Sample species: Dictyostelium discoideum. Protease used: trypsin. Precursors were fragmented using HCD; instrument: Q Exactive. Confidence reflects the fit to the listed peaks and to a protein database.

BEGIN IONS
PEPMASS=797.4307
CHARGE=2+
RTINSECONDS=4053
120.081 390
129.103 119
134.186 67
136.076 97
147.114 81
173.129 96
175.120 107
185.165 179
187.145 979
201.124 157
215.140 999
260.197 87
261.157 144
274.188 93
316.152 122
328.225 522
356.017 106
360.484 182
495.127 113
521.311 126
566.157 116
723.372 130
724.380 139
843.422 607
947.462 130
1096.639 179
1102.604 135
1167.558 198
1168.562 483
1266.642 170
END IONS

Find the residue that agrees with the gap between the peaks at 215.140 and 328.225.
The spacing comes out at 113.085. That corresponds to leucine or isoleucine (L/I), residue mass 113.084.

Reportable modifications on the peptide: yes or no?
No, nothing to report.

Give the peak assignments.
120.081 -> imm. F; 129.103 -> y1-18; 147.114 -> y1; 173.129 -> internal IS-28; 187.145 -> a2; 201.124 -> internal IS; 215.140 -> b2; 261.157 -> y2; 316.152 -> internal ISD; 328.225 -> b3; 521.311 -> y4; 723.372 -> y6; 1167.558 -> y10

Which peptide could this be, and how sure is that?
TLLVDSEISDFLNK (confidence 0.99)

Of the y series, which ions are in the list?
y1, y2, y4, y6 and y10.

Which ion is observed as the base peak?
The ion at m/z 215.140 is b2, corresponding to the first 2 residues (TL), charge 1+.